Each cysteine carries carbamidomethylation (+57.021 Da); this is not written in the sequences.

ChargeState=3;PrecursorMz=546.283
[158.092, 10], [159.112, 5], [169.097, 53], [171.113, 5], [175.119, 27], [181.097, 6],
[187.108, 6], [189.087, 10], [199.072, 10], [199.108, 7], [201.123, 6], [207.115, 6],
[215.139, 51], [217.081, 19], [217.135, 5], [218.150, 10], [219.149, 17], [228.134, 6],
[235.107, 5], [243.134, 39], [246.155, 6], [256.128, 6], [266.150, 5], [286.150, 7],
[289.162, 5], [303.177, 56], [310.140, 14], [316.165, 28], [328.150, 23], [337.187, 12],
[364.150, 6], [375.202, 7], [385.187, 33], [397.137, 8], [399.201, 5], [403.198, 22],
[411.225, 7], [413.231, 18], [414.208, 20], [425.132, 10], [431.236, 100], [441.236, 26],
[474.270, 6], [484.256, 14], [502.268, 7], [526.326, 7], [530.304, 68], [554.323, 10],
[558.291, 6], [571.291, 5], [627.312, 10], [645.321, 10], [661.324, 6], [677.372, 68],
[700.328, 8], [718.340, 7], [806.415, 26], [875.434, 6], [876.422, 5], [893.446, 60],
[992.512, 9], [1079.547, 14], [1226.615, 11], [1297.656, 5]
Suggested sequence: IEPAFSVSEFVQGAR (99%)
Calculated mass: 1635.8257 Da | Share of listed intensity explained: 73% | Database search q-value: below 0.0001 | Taxon: Ruegeria pomeroyi | Order not shown by the fragments: I1-E2
Assignments:
[158.092, 10] y1-NH3, [159.112, 5] SV-CO internal, [169.097, 53] PA internal, [171.113, 5] none, [175.119, 27] y1, [181.097, 6] none,
[187.108, 6] SV internal, [189.087, 10] SE-CO internal, [199.072, 10] SE-H2O internal, [199.108, 7] none, [201.123, 6] none, [207.115, 6] none,
[215.139, 51] a2, [217.081, 19] SE internal, [217.135, 5] none, [218.150, 10] none, [219.149, 17] none, [228.134, 6] VQ internal,
[235.107, 5] FS internal, [243.134, 39] b2, [246.155, 6] y2, [256.128, 6] none, [266.150, 5] none, [286.150, 7] y3-NH3,
[289.162, 5] none, [303.177, 56] y3, [310.140, 14] none, [316.165, 28] PAF internal, [328.150, 23] none, [337.187, 12] none,
[364.150, 6] SEF internal, [375.202, 7] FVQ internal, [385.187, 33] none, [397.137, 8] none, [399.201, 5] none, [403.198, 22] PAFS internal,
[411.225, 7] b4, [413.231, 18] none, [414.208, 20] y4-NH3, [425.132, 10] none, [431.236, 100] y4, [441.236, 26] none,
[474.270, 6] none, [484.256, 14] none, [502.268, 7] PAFSV internal, [526.326, 7] none, [530.304, 68] y5, [554.323, 10] none,
[558.291, 6] b5, [571.291, 5] none, [627.312, 10] b6-H2O, [645.321, 10] b6, [661.324, 6] none, [677.372, 68] y6,
[700.328, 8] none, [718.340, 7] none, [806.415, 26] y7, [875.434, 6] y8-H2O, [876.422, 5] y8-NH3, [893.446, 60] y8,
[992.512, 9] y9, [1079.547, 14] y10, [1226.615, 11] y11, [1297.656, 5] y12

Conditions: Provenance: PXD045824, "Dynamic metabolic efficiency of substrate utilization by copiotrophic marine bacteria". Species listed for the study: Alteromonas macleodii and Ruegeria pomeroyi DSS-3. Protease: trypsin. Spectra from Orbitrap Fusion.